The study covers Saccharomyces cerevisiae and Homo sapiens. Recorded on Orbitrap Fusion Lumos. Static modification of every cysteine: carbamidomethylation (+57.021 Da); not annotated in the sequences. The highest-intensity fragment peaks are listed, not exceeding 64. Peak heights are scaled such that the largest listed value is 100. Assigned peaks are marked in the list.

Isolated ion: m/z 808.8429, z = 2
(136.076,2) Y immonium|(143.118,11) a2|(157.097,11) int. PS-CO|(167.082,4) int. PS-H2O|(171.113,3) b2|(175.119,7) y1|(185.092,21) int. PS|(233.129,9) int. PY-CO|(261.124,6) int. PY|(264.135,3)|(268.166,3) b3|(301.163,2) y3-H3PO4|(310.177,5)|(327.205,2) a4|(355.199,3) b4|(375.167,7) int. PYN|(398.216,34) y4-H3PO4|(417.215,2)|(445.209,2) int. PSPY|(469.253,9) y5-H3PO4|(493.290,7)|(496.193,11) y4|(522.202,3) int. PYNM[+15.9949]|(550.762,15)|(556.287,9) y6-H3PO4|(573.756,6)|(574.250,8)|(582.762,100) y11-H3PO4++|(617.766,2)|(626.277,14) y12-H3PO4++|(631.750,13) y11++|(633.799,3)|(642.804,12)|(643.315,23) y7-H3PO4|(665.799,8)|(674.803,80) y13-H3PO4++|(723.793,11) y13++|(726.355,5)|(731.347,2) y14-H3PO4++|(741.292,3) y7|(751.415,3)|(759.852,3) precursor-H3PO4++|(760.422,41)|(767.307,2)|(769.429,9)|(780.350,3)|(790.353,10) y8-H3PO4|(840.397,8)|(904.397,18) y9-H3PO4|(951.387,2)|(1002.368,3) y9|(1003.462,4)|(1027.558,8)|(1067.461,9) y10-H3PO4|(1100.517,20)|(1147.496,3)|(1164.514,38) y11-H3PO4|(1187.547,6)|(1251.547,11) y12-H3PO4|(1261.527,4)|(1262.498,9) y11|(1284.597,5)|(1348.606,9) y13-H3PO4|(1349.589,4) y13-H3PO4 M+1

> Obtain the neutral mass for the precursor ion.
It comes to 1615.671 Da, via (m/z − 1.00728) × 2.

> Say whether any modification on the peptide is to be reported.
Yes; oxidation on M8 and phosphorylation on S14.

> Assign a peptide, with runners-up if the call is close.
  GLPSPYNM[+15.9949]SSAPGS[+79.9663]R (near certain)

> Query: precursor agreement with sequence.
The calculated m/z comes out at 808.8424, for an error of +0.7 ppm.

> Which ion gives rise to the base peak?
m/z 582.762 is labelled y11-H3PO4++, which refers to the last 11 residues (PYNMSSAPGSR), charge 2+ after loss of phosphoric acid.

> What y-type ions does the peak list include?
y1, y4, y7, y9, y11 and y13.

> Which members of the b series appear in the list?
b2, b3 and b4.